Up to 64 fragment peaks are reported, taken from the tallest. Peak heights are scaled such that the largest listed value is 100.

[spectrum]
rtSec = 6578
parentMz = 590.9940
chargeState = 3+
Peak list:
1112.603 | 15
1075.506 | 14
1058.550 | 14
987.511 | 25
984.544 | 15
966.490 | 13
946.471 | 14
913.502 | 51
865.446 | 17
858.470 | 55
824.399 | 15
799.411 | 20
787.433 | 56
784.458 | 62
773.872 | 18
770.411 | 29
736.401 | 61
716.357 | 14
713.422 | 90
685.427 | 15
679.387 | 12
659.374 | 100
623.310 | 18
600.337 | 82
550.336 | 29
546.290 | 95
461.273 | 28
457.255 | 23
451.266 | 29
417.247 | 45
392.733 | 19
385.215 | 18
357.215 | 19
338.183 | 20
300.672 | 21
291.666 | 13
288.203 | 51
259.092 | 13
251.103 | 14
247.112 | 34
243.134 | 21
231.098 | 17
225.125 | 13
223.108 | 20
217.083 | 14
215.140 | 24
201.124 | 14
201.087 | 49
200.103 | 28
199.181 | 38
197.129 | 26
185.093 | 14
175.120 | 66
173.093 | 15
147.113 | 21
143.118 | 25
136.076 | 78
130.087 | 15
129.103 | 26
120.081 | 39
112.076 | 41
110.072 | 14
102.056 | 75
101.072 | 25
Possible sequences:
1. [+42.0106]-KAETKLAEAQIEELR: 0.75
2. KAETK[+42.0106]LAEAQIEELR: 0.25
Explained peaks for the first candidate:
m/z 659.374: y5
m/z 546.290: y4
m/z 713.422: b6
m/z 600.337: b5
m/z 102.056: imm(E)
m/z 175.120: y1
m/z 784.458: b7
m/z 787.433: y6
m/z 858.470: y7
m/z 913.502: b8
m/z 288.203: y2
m/z 201.087: internal AE
m/z 417.247: y3
m/z 770.411: y6-17
m/z 200.103: internal AQ
m/z 143.118: a1
m/z 987.511: y8
m/z 101.072: imm(Q)
m/z 215.140: internal IE-28
m/z 457.255: b8(2+)
m/z 300.672: b5(2+)
m/z 243.134: internal IE
m/z 357.215: b6(2+)
m/z 392.733: b7(2+)
m/z 385.215: y6-18(2+)
m/z 231.098: internal ET
m/z 1112.603: b10
m/z 984.544: b9
m/z 685.427: a6
m/z 173.093: internal AE-28
m/z 1058.550: y9
m/z 259.092: internal EE
m/z 225.125: b2-17
m/z 291.666: b5-18(2+)

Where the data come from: Species sampled: Homo sapiens. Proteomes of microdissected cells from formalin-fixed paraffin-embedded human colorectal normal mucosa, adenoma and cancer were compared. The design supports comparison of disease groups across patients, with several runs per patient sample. Conditions of this sample: material: colorectal tissue, microdissected cells (FFPE); clinical group: adenoma. Peptides were produced with trypsin as the protease. The method of fragmentation was HCD.